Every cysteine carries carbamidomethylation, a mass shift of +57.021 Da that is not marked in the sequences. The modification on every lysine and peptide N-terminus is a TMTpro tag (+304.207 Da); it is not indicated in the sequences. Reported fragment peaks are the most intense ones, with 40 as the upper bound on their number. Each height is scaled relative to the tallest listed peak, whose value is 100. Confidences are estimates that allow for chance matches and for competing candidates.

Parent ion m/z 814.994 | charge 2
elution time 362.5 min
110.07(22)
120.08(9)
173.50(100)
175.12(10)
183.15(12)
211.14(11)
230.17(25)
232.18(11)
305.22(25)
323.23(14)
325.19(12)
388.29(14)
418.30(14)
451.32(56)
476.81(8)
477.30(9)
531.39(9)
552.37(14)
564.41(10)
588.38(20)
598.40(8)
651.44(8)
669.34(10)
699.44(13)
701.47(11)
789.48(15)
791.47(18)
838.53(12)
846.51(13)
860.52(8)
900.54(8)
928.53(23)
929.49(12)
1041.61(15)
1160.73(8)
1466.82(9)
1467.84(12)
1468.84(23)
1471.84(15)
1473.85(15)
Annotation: 110.07: imm H, 305.22: whole tag, 418.30: b1+, 451.32: y1+, 531.39: b2+, 588.38: y2+, 701.47: y3+, 791.47: b4+, 838.53: y4+, 900.54: a5+, 928.53: b5+, 1041.61: b6+
Interpretation: ILMEHIHK
Match probability: 0.99
Chemical formula: C62[13C]14H127N15[15N]4O17S
Calculated monoisotopic mass: 1627.9729 Da
Protein: Large ribosomal subunit protein eL19 (Rpl19, P84099)
Location: 137-144
Organism: Mus musculus
Observed mass: 1627.973 Da
Stretches of unproven order: M3-E4

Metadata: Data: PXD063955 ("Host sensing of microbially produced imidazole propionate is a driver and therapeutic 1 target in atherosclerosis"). Organism(s): Mus musculus. Cleavage enzyme: trypsin. The instrument in this experiment was Orbitrap Fusion; ions were fragmented by HCD.